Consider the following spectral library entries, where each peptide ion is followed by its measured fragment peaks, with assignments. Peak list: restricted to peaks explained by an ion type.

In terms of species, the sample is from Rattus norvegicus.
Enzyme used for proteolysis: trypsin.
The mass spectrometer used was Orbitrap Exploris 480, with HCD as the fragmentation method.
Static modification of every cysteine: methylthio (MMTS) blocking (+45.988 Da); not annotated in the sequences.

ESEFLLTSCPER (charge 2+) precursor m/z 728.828
120.081/41 (imm(F))
175.119/8 (y1)
189.087/4 (a2)
199.071/12 (b2-H2O)
215.139/4 (internal LT)
217.080/7 (b2)
233.165/5 (internal FL-CO)
261.158/16 (internal FL)
277.118/10 (internal EF)
328.115/27 (b3-H2O)
346.121/16 (b3)
364.152/6 (internal SEF)
384.185/7 (y3-NH3)
390.205/5 (internal EFL)
401.216/14 (y3)
465.200/7 (a4)
475.183/18 (b4-H2O)
477.238/5 (internal SEFL)
493.194/10 (b4)
550.206/11 (y4)
578.286/6 (a5)
588.264/11 (b5-H2O)
606.275/8 (b5)
637.241/31 (y5)
738.290/95 (y6)
833.371/5 (y7-H2O)
851.374/100 (y7)
964.460/45 (y8)
1111.528/24 (y9)
1240.585/6 (y10)
Assignment confidence: confident, 99%

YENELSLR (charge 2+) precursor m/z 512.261
136.076/100 (imm(Y))
158.092/1 (y1-NH3)
175.118/10 (y1)
201.124/2 (internal LS)
215.139/2 (internal EL-CO)
216.098/2 (internal EN-CO)
226.083/2 (internal EN-H2O)
243.134/1 (internal EL)
244.092/5 (internal EN)
265.118/59 (a2)
288.204/5 (y2)
293.112/19 (b2)
357.176/1 (internal NEL)
357.687/8 (y6-NH3^2+)
375.235/16 (y3)
407.158/4 (b3)
488.320/20 (y4)
503.752/3 (precursor-NH3^2+)
536.201/2 (b4)
599.344/2 (y5-H2O)
617.358/13 (y5)
713.396/2 (y6-H2O)
714.379/10 (y6-NH3)
731.404/75 (y6)
842.432/7 (y7-H2O)
843.433/7 (y7-NH3)
860.445/28 (y7)
Assignment confidence: confident, 99%

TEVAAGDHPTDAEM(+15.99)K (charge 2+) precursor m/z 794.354
129.102/21 (y1-H2O)
147.113/11 (y1)
203.104/16 (a2)
230.149/11 (y2-CH4SO)
231.098/55 (b2)
294.149/27 (y2)
330.166/22 (b3)
401.205/23 (b4)
494.226/19 (y4)
594.251/16 (y11^2+)
597.779/10 (y12-CH4SO^2+)
629.778/22 (y12^2+)
647.309/17 (y13-CH4SO^2+)
679.310/30 (y13^2+)
743.359/22 (y7-CH4SO)
762.351/100 (precursor-CH4SO^2+)
781.351/26 (b8)
807.353/29 (y7)
944.424/19 (y8)
1052.465/14 (y10-CH4SO)
1116.460/22 (y10)
1187.512/23 (y11)
1258.550/19 (y12)
1294.559/21 (b13)
Assignment confidence: confident, 99%

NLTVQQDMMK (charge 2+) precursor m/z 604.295
129.103/6 (y1-H2O)
130.087/5 (y1-NH3)
147.113/10 (y1)
173.129/9 (internal TV-CO)
183.113/19 (internal TV-H2O)
197.129/3 (internal LT-H2O)
200.139/100 (a2)
201.123/4 (internal TV)
211.108/6 (b2-NH3)
215.139/3 (internal LT)
228.134/35 (b2)
257.125/2 (internal QQ)
278.153/6 (y2)
311.171/23 (b3-H2O)
329.182/12 (b3)
372.152/4 (internal QQD)
390.675/2 (y6^2+)
409.191/7 (y3)
410.240/4 (b4-H2O)
471.223/2 (internal VQQD)
481.725/2 (y8-H2O^2+)
503.192/4 (internal QQDM)
524.221/11 (y4)
595.290/7 (precursor-H2O^2+)
635.258/5 (y5-NH3)
652.280/15 (y5)
762.326/9 (y6-H2O)
763.313/19 (y6-NH3)
780.337/33 (y6)
879.405/35 (y7)
962.445/4 (y8-H2O)
963.434/4 (y8-NH3)
980.453/80 (y8)
1093.535/2 (y9)
Assignment confidence: confident, 99%